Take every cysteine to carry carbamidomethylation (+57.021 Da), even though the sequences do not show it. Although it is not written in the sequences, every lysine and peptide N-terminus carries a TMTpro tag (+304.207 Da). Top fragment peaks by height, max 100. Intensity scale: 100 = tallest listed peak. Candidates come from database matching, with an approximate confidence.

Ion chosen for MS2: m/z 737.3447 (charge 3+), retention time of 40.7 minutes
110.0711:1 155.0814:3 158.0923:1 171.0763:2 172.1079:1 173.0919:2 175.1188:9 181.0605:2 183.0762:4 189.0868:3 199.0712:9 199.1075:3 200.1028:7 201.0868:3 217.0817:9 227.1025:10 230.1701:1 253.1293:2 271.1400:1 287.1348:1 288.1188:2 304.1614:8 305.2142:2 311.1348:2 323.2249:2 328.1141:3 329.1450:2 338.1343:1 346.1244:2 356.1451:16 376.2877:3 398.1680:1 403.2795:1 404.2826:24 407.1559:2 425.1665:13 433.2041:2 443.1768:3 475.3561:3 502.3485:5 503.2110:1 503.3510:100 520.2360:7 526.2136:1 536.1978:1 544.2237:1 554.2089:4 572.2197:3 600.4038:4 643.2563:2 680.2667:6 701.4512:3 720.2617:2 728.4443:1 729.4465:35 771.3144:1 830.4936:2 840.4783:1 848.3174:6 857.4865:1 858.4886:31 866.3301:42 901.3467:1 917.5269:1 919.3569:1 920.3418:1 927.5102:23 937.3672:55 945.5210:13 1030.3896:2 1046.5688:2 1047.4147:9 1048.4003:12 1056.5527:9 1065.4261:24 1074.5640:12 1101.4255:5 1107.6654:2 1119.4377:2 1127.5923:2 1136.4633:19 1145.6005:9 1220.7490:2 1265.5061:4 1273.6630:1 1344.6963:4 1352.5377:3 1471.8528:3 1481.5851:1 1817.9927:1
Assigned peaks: 175.1188 y1 | 304.1614 y2 | 433.2041 y3 | 520.2360 y4 | 680.2667 y5 | 866.3301 y7 | 937.3672 y8 | 1065.4261 y9 | 1136.4633 y10 | 1265.5061 y11 | 1352.5377 y12 | 1481.5851 y13 | 404.2826 b1 | 503.3510 b2 | 600.4038 b3 | 729.4465 b4 | 858.4886 b5 | 945.5210 b6 | 1074.5640 b7 | 1145.6005 b8 | 1273.6630 b9 | 1344.6963 b10 | 158.0923 y1-NH3 | 287.1348 y2-NH3 | 503.2110 y4-NH3 | 720.2617 y6-NH3 | 848.3174 y7-H2O | 919.3569 y8-H2O | 920.3418 y8-NH3 | 1047.4147 y9-H2O | 1048.4003 y9-NH3 | 1119.4377 y10-NH3 | 840.4783 b5-H2O | 927.5102 b6-H2O | 1056.5527 b7-H2O | 1127.5923 b8-H2O | 376.2877 a1 | 475.3561 a2 | 701.4512 a4 | 830.4936 a5 | 917.5269 a6 | 1046.5688 a7 | 172.1079 AQ-CO internal | 173.0919 EA-CO internal | 183.0762 EA-H2O internal | 189.0868 ES-CO internal | 199.0712 ES-H2O internal | 199.1075 PE-CO internal | 200.1028 AQ internal | 201.0868 EA internal | 217.0817 ES internal | 227.1025 PE internal | 271.1400 AQA internal | 288.1188 SEA internal | 311.1348 EAQ-H2O internal | 328.1141 EES-H2O internal | 329.1450 EAQ internal | 338.1343 PEE-H2O internal | 346.1244 EES internal | 356.1451 PEE internal | 443.1768 PEES internal | 572.2197 PEESE internal | 643.2563 PEESEA internal | 305.2142 tag ion
Top candidate: VVPEESEAQAEGCSEER
Assignment confidence: almost certain, 99%
Mods: only the fixed ones
Molecular formula: C83[13C]7H145N23[15N]2O37S
Error: -0.3 ppm
Share of listed intensity explained: 90%
From protein: H/ACA ribonucleoprotein complex subunit 2 (Nhp2, A6HE60)
Residues: 6-22
Organism: Rattus norvegicus
Measured neutral mass: 2209.012 Da

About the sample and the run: Sampled organism(s): Rattus norvegicus. Sample details: material: hippocampus; time: aged (70 weeks old at start); tmt mix: ethanol gavage and water gavage rats; fraction: 1. The sample was digested using trypsin. MS instrument: Q Exactive HF.